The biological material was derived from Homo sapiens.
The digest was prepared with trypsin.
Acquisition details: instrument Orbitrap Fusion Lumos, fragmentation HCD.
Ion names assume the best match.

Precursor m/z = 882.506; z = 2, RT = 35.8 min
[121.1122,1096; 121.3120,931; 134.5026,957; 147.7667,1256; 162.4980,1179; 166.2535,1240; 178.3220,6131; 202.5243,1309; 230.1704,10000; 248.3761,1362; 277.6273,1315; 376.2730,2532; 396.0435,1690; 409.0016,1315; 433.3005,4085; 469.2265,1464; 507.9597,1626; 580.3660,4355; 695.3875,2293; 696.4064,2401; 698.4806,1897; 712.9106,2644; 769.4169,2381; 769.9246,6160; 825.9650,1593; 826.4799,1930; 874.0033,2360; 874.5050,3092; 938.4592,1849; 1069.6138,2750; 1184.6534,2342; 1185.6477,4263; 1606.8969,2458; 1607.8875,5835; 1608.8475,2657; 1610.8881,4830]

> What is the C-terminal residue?
K = lysine.

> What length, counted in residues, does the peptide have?
11 residues in total.

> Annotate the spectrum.
230.1704 (intact tag) | 376.2730 (y1) | 433.3005 (y2) | 580.3660 (y3) | 695.3875 (y4) | 698.4806 (b4) | 769.4169 (y9^2+) | 825.9650 (y10^2+) | 874.0033 (precursor-NH3^2+) | 874.5050 (precursor-NH3^2+ iso1) | 1069.6138 (b7) | 1184.6534 (b8)

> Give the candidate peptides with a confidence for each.
  ILNK[TMT6plex]QQDDFGK[TMT6plex] (99%)

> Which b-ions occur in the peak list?
b4, b7 and b8.

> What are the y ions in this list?
y1, y2, y3, y4, y9 and y10.